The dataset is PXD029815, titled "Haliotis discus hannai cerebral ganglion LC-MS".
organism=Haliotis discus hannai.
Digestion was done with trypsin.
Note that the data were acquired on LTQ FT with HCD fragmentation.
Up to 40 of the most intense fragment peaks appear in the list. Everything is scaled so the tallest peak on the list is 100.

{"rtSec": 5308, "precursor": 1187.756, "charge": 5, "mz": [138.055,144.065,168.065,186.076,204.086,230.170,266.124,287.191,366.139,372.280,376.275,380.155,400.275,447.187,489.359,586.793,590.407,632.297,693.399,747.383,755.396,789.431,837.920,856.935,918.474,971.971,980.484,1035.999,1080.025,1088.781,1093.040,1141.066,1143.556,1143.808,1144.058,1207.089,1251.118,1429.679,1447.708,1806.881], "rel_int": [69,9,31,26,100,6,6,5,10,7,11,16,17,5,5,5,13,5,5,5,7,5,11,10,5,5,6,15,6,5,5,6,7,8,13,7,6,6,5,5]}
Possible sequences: unknown
Measured neutral mass: 5933.744 Da